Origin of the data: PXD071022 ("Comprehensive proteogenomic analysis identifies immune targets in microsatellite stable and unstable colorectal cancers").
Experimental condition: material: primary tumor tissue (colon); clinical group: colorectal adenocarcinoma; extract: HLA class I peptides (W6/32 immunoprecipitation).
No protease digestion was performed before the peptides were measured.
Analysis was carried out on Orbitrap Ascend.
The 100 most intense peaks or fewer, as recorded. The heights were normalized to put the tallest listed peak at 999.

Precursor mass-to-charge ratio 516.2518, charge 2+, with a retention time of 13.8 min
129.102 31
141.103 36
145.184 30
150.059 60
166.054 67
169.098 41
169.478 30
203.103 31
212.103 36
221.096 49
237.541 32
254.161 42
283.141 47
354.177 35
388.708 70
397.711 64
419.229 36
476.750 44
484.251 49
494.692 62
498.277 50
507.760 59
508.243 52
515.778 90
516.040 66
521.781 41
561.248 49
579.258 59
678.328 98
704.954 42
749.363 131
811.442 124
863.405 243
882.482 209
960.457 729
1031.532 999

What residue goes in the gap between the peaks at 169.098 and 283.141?
The step is 114.043; asparagine (N) has residue mass 114.043 and matches it.

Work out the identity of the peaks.
166.054 -> y1 | 579.258 -> y4 | 678.328 -> y5 | 749.363 -> y6 | 863.405 -> y7 | 960.457 -> y8 | 169.098 -> b2 | 283.141 -> b3 | 354.177 -> b4 | 561.248 -> y4-18 | 141.103 -> a2 | 484.251 -> parent-64^2 | 212.103 -> internal-PN

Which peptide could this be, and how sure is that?
APNAVRQEM(+15.99)
Confidence: 0.99
Other candidates: n/a

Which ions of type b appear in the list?
b2, b3 and b4.